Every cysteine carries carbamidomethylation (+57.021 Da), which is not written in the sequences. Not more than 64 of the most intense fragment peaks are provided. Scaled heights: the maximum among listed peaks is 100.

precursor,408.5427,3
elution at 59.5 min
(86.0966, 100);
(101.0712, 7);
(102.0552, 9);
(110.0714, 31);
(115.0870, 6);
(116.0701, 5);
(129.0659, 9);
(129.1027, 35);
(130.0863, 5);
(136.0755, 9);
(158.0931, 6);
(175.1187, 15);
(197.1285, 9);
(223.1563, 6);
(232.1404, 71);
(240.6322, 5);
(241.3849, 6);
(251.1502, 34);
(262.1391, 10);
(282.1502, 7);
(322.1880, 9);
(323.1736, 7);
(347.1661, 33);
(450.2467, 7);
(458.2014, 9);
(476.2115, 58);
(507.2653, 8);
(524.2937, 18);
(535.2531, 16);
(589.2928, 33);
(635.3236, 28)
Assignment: IHAAGGQIEDGR, 0.99
Modified residues: none; Mass error: +0.7 ppm; Matched intensity: 77%; Bond coverage: 9 of 11; Source protein: Protein phosphatase ppm-1.G (ppm-1.G, P49595); Precursor neutral mass: 1222.606 Da; Order not shown by the fragments: I1-H2, A4-G5
Identified fragments:
| m/z | ion |
|---|---|
| 86.0966 | immonium L/I |
| 101.0712 | immonium Q |
| 102.0552 | immonium E |
| 110.0714 | immonium H |
| 129.0659 | internal-AG |
| 158.0931 | y1-NH3+ |
| 175.1187 | y1+ |
| 223.1563 | a2+ |
| 232.1404 | y2+ |
| 251.1502 | b2+ |
| 322.1880 | b3+ |
| 347.1661 | y3+ |
| 450.2467 | b5+ |
| 458.2014 | y4-H2O+ |
| 476.2115 | y4+ |
| 507.2653 | b6+ |
| 589.2928 | y5+ |
| 635.3236 | b7+ |

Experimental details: The sample is from Caenorhabditis elegans. The sample: material: whole animals, neuronal proteins labelled by TurboID; genotype: pkc-1(nj3) loss of function; pan-neuronal TurboID; time: young adult; extract: streptavidin-enriched proteins, total peptides. The protease here was trypsin. Fragment spectra were generated by HCD and measured on Q Exactive HF.